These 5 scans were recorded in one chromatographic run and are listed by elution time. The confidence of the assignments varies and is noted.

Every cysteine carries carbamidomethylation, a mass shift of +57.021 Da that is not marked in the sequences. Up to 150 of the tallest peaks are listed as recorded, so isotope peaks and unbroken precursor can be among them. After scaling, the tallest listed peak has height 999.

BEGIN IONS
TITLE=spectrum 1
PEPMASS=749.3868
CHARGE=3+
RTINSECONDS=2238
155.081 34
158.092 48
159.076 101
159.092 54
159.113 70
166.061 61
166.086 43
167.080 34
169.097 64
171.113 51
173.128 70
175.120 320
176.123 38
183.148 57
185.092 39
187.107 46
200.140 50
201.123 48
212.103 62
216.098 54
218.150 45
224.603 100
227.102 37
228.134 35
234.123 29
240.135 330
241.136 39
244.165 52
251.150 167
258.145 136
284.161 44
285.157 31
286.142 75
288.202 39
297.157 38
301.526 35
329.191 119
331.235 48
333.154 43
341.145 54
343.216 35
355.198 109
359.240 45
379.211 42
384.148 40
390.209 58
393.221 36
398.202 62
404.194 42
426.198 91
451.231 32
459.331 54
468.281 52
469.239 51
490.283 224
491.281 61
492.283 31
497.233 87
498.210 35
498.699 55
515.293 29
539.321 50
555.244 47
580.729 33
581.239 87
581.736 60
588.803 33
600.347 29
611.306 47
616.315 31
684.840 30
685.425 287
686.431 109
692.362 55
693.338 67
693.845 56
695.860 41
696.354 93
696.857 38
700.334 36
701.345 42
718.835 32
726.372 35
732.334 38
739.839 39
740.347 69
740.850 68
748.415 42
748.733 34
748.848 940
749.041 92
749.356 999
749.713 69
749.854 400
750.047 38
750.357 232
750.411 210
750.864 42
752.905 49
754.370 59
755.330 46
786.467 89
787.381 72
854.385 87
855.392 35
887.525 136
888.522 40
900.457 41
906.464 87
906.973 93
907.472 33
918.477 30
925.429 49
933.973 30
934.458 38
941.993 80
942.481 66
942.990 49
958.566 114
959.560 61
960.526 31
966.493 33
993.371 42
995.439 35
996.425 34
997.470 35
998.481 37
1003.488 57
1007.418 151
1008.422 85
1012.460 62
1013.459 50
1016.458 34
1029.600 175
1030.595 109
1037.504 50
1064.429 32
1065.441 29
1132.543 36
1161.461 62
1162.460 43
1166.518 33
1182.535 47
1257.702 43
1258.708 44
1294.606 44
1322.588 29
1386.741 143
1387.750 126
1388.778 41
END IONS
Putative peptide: IHQMEIGAGTAVHLGNATDGPR selected as M+1 (confidence 45%); alternatively something else (confidence 55%)
Assignments: y1-NH3 at 158.092 | y1 at 175.120 | y1 M+1 at 176.123 | b2 at 251.150 | y3 at 329.191 | b3 at 379.211 | b9++ at 469.239 | y6 at 616.315 | precursor+++ at 749.041 | y8 at 787.381 | y9 at 900.457 | y19-NH3++ at 925.429 | y19++ at 933.973 | y10 at 1037.504

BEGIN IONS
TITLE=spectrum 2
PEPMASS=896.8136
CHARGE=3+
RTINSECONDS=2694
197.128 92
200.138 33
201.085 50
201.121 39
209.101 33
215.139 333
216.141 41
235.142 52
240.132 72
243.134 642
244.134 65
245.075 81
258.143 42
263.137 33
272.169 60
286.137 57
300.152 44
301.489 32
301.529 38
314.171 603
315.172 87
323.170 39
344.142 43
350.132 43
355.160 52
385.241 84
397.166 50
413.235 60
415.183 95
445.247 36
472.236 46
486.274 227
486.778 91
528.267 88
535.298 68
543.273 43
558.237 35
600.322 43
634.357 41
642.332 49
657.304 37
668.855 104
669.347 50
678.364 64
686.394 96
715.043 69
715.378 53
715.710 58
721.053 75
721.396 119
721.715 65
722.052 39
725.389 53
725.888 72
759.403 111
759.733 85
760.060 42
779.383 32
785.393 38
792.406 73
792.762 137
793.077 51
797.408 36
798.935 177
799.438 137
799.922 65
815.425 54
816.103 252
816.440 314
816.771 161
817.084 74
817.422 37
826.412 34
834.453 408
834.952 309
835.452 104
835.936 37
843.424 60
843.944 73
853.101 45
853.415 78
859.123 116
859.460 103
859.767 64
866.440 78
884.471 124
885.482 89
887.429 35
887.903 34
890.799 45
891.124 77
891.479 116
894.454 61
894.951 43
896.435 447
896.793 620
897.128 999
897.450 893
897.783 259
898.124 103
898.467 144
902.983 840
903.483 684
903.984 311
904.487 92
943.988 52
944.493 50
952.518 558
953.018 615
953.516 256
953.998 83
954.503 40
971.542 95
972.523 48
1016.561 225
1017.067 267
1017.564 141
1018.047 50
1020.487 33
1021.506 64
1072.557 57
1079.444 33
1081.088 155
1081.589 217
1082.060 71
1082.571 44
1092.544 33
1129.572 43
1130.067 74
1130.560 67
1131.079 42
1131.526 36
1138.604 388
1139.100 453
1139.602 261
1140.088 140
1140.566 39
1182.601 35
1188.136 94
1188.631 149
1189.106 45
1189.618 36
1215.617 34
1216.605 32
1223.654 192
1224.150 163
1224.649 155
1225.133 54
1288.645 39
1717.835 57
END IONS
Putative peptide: unidentified

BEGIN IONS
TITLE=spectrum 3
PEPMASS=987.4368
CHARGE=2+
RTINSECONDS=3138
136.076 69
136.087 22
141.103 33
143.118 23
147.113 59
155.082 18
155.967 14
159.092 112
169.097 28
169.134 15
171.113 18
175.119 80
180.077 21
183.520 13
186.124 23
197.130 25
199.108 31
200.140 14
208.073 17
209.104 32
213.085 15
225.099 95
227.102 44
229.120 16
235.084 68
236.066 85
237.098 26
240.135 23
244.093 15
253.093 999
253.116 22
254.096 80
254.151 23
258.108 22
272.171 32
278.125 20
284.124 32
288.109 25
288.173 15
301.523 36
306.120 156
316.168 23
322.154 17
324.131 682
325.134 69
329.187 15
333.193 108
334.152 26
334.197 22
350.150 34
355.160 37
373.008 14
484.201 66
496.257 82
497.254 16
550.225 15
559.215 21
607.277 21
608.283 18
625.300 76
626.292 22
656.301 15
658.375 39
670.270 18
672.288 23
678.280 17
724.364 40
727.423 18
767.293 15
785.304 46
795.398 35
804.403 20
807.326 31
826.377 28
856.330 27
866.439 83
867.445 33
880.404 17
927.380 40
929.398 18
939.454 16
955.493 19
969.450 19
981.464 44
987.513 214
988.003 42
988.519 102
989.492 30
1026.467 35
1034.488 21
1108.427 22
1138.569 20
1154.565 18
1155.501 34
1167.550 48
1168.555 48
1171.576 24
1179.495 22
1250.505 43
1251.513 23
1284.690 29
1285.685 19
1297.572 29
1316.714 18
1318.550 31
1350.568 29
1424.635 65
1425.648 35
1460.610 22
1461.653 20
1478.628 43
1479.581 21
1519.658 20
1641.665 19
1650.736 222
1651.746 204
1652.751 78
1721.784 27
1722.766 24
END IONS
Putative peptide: unassigned

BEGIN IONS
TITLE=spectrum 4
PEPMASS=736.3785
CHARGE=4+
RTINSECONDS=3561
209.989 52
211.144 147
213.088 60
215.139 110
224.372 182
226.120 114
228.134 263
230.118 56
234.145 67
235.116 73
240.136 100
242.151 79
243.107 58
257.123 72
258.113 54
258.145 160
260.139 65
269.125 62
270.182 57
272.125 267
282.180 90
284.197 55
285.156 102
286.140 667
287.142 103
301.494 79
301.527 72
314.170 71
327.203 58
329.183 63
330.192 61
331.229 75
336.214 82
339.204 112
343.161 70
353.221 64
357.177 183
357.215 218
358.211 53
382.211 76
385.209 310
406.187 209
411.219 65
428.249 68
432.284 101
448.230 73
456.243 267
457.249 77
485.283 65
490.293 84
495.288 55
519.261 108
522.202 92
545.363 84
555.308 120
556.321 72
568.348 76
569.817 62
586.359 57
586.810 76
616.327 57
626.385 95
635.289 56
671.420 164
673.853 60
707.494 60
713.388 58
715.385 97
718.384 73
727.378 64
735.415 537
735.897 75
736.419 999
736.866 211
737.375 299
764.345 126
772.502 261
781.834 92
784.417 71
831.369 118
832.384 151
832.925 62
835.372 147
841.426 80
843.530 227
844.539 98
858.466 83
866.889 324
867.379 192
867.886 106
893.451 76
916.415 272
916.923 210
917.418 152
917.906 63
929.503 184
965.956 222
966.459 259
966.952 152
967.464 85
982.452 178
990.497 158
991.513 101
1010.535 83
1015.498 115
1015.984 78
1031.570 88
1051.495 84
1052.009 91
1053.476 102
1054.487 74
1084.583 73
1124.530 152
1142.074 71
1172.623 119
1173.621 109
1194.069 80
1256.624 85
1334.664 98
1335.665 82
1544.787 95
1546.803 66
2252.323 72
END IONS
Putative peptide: VGDLAVGDLAVVVAVSCPHRGEAFDACR selected as M+2 (confidence 90%)
Modified residues: only the fixed ones
Matched intensity: 33%
Bond coverage: 11 of 27
Assignments: int AVG at 228.134 | int AVS-H2O at 240.136 | int AVS at 258.145 | int AVV at 270.182 | b3 at 272.125 | int LAV at 284.197 | int GDL at 286.140 | int GDL M+1 at 287.142 | int AVGD at 343.161 | int GDLA at 357.177 | a4 at 357.215 | b4 at 385.209 | y3 at 406.187 | a5 at 428.249 | b5 at 456.243 | b5 M+1 at 457.249 | b6 at 555.308 | y13++ at 781.834 | y14++ at 831.369 | y15++ at 866.889 | y16++ at 916.415 | y16++ M+1 at 916.923 | y16++ M+2 at 917.418 | y17++ at 965.956 | y17++ M+1 at 966.459 | y17++ M+2 at 966.952 | y18++ at 1015.498

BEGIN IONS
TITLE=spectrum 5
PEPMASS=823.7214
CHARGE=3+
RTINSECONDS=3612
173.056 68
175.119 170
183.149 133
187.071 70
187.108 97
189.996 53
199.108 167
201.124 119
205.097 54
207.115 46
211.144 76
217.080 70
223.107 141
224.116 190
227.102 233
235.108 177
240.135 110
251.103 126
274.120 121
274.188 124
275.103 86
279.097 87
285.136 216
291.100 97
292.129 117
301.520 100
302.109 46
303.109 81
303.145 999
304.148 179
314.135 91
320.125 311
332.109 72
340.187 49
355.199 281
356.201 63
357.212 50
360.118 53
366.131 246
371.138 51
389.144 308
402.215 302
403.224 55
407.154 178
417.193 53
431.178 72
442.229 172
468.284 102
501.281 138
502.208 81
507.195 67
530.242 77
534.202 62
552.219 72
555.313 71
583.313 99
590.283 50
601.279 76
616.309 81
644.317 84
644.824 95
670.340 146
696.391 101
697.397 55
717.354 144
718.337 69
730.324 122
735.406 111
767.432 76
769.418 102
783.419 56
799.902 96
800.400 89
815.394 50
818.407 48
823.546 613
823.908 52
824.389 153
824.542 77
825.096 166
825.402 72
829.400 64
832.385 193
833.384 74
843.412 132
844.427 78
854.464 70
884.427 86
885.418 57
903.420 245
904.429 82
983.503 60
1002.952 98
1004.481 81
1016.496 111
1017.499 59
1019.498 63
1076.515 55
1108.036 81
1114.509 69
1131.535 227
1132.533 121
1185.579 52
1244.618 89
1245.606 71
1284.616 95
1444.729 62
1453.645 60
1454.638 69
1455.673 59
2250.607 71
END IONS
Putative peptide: DGFSYDVSPEKIDLADTDVVFH (confidence 99%)
Modified residues: none
Matched intensity: 47%
Bond coverage: 15 of 21
Peptide ends: one end was not made by the enzyme
Assignments: b2 at 173.056 | y2-H2O at 285.136 | a3 at 292.129 | b3-H2O at 302.109 | y2 at 303.145 | y2 M+1 at 304.148 | int SPE at 314.135 | b3 at 320.125 | int DTD at 332.109 | int PEK at 355.199 | int PEK M+1 at 356.201 | int KID at 357.212 | int SYD at 366.131 | b4-H2O at 389.144 | y3 at 402.215 | b4 at 407.154 | int DTDV at 431.178 | int SPEK at 442.229 | int PEKI at 468.284 | y4 at 501.281 | int PEKID at 583.313 | y5 at 616.309 | int PEKIDL at 696.391 | int PEKIDL M+1 at 697.397 | y6 at 717.354 | y14++ at 799.902 | y14++ M+1 at 800.400 | y7 at 832.385 | y7 M+1 at 833.384 | y15++ at 843.412 | y8-H2O at 885.418 | y8 at 903.420 | y8 M+1 at 904.429 | y9 at 1016.496 | y9 M+1 at 1017.499 | y10 at 1131.535 | y10 M+1 at 1132.533 | y11 at 1244.618 | b13 at 1453.645 | b13 M+1 at 1454.638

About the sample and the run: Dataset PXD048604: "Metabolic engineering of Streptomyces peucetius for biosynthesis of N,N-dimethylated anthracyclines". The biological material was derived from Streptomyces peucetius subsp. caesius. Peptides were produced with trypsin as the protease. The mass spectrometer used was Q Exactive HF, with HCD as the fragmentation method.